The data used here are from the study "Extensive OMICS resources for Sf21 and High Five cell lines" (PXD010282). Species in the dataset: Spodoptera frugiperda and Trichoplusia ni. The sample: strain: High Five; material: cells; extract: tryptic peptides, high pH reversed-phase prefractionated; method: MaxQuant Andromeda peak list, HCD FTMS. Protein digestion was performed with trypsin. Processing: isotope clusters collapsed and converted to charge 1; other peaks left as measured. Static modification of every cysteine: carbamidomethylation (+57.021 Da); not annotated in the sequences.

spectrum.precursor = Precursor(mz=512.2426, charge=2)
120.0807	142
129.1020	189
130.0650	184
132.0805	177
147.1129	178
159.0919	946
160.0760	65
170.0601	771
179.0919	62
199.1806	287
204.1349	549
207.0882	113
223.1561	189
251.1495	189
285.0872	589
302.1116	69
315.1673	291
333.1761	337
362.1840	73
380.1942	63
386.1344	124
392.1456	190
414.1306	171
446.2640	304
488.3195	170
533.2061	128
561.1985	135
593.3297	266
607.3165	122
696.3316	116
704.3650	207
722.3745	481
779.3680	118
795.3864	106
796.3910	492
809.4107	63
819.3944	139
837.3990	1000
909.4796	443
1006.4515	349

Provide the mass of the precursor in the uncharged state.
A neutral mass of 1022.471 Da follows from (m/z − 1.00728) × 2.

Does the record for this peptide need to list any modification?
Nope.

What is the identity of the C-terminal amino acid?
It is lysine (K).

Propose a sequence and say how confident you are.
WDEFLEGK (firm, 99%)

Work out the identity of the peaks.
837.40 y7; 159.09 immonium W; 204.13 y2; 722.37 y6; 333.18 y3; 446.26 y4; 315.17 y3-H2O; 593.33 y5; 704.37 y6-H2O; 392.15 internal DEF; 129.10 y1-H2O; 147.11 y1; 120.08 immonium F; 819.39 y7-H2O; 302.11 b2

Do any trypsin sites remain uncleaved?
Zero.

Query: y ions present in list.
y1, y2, y3, y4, y5, y6 and y7.

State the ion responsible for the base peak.
Peak at m/z 837.3990, assigned y7: the last 7 residues (DEFLEGK), charge 1+.

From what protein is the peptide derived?
17S U2 SnRNP complex component HTATSF1 (LOC113492464, A0A7E5VBV9, Trichoplusia ni), residues 493 to 500.